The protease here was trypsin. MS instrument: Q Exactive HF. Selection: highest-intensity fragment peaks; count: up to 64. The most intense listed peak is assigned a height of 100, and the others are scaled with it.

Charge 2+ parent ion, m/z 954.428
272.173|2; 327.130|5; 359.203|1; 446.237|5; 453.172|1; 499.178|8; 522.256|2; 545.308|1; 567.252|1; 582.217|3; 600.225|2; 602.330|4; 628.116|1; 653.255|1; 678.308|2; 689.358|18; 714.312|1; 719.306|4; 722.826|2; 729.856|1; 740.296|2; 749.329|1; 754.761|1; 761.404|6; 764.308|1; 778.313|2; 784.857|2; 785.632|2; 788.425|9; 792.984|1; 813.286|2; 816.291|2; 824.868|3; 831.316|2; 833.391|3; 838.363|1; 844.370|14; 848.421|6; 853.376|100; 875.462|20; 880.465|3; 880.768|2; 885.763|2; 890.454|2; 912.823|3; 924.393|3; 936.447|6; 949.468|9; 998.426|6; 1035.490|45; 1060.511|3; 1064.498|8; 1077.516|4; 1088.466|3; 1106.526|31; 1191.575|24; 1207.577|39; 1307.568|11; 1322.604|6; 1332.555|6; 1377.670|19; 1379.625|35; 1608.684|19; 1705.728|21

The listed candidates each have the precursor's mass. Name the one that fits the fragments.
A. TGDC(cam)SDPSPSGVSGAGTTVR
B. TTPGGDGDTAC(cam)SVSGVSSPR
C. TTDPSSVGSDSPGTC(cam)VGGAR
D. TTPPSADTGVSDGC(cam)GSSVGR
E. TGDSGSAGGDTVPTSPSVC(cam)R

B = TTPGGDGDTAC(cam)SVSGVSSPR.

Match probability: 0.99
Explained peaks:
272.173: y2
327.130: internal-PGGD
359.203: y3
446.237: y4
499.178: internal-PGGDGD
545.308: y5
602.330: y6
689.358: y7
788.425: y8
844.370: y18-H2O²⁺
853.376: y18²⁺
875.462: y9
1035.490: y10
1106.526: y11
1207.577: y12
1322.604: y13
1379.625: y14
1608.684: y17